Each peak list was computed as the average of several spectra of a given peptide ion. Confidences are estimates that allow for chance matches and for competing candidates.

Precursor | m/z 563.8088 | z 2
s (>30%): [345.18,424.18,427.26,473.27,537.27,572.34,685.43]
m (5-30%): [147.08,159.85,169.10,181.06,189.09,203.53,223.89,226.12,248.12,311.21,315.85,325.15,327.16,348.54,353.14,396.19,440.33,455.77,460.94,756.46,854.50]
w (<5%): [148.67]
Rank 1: ESGPALVKPTQ
Certainty: 0.99
Chemical formula: C49H83N13O17 | Calculated monoisotopic mass: 1125.6030 Da
Peak assignments: y1 = 147.08; int PA = 169.10; a2 = 189.09; int GPA = 226.12; y2 = 248.12; y3-H2O = 327.16; y3 = 345.18; b4-H2O = 353.14; b5-H2O = 424.18; y8++ = 427.26; y9++ = 455.77; y4 = 473.27; b6-H2O = 537.27; y5 = 572.34; y7 = 756.46

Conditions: Fragmentation was carried out by HCD.